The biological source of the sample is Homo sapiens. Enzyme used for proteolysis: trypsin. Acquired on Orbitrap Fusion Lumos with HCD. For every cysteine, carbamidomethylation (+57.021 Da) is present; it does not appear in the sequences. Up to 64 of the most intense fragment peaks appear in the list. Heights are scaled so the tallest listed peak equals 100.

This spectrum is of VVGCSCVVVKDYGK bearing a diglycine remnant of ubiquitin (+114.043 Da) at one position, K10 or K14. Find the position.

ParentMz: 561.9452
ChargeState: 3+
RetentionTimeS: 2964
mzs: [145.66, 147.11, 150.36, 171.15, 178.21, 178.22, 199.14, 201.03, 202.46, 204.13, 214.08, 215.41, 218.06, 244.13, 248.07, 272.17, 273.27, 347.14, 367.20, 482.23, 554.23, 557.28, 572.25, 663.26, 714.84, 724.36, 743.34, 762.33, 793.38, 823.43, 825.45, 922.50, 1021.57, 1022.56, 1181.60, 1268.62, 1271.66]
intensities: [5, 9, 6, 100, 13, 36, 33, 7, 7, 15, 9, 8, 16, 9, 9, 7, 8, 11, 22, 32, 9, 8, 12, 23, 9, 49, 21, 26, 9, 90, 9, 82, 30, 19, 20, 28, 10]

Looking at y2 at 204.13, y3 at 367.20 and y4 at 482.23, the match is with K10, not with K14. Assigned site K10: VVGCSCVVVK[+114.0429]DYGK.

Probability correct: 0.99
Interpreted peaks: 147.11 = y1, 204.13 = y2, 367.20 = y3, 482.23 = y4, 724.36 = y5, 823.43 = y6, 922.50 = y7, 1021.57 = y8, 1181.60 = y9, 1268.62 = y10, 743.34 = y12^2, 199.14 = b2, 663.26 = b6, 762.33 = b7, 171.15 = a2, 218.06 = internal GC, 248.07 = internal CS, 347.14 = internal SCV